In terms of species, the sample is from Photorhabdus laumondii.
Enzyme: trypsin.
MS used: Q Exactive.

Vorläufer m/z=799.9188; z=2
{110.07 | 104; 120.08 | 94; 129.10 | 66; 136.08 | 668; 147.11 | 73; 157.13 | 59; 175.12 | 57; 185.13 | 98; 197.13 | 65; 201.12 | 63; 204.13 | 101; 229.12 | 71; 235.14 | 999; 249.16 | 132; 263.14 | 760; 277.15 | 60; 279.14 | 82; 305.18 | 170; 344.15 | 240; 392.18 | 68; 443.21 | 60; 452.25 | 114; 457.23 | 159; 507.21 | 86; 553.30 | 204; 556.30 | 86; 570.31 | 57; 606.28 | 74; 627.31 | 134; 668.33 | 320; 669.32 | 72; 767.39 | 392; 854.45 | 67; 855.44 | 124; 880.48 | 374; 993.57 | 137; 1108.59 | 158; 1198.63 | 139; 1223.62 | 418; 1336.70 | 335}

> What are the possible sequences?
VYIDDLLVDTFTGK
Estimated confidence: almost certain
Other possibilities: none close

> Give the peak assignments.
235.14 a2, 263.14 b2, 136.08 immonium Y, 1223.62 y11, 767.39 y7, 880.48 y8, 1336.70 y12, 668.33 y6, 344.15 int. IDD, 553.30 y5, 305.18 y3, 457.23 int. IDDL, 1108.59 y10, 993.57 y9, 249.16 int. YI-CO, 452.25 y4, 204.13 y2, 120.08 immonium F, 507.21 int. YIDD, 606.28 b5, 147.11 y1, 229.12 int. ID, 392.18 int. YID, 129.10 y1-H2O, 201.12 int. ID-CO, 277.15 int. YI

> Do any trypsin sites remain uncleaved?
Missed sites: 0.

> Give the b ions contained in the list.
b2 and b5.

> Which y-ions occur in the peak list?
y1, y2, y3, y4, y5, y6, y7, y8, y9, y10, y11 and y12.